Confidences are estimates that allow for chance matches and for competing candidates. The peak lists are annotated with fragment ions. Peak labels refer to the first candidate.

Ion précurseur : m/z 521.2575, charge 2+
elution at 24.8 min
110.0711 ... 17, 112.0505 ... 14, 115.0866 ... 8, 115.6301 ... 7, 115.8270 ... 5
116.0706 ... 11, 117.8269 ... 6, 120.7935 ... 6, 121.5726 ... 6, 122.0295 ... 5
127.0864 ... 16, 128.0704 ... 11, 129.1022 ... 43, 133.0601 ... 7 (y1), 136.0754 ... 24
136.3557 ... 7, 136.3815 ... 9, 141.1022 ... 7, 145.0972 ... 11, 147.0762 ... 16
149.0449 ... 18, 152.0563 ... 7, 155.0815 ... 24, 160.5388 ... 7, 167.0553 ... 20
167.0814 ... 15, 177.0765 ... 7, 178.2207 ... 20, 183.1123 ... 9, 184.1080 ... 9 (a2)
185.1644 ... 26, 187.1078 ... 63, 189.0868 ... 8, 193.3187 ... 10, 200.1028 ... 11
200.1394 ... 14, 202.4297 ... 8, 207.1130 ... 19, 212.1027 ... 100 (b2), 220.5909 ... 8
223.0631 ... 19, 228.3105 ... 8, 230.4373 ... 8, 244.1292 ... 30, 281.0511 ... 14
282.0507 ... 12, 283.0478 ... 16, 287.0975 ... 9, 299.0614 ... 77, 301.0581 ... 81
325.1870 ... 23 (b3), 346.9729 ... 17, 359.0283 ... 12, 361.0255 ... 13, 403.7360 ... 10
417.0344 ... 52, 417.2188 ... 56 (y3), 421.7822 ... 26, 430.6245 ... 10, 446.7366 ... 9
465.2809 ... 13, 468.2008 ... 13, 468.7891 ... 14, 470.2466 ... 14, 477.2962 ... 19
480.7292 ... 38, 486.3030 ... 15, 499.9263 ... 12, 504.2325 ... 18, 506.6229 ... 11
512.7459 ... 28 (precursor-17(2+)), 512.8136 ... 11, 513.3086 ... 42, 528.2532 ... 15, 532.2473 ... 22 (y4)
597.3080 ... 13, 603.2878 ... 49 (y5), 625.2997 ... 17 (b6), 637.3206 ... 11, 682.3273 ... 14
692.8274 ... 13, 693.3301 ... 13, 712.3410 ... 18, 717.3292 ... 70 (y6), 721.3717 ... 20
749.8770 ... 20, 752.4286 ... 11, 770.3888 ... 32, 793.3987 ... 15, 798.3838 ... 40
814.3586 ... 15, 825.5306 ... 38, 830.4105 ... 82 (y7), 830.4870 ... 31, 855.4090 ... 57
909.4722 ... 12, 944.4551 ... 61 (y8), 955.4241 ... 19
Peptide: PNLNADQRN
Match probability: 99%
Calculated mass: 1040.4999 Da
Backbone bonds with an ion: 7 of 8
Order not shown by the fragments: Q7-R8

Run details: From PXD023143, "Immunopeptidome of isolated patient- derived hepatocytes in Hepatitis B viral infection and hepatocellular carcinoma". Organism: Homo sapiens. Recorded for this sample: extract: HLA-I bound peptides (immunoprecipitation). Take into account that no protease digestion was applied to these peptides. Acquisition details: instrument Orbitrap Fusion Lumos, fragmentation HCD.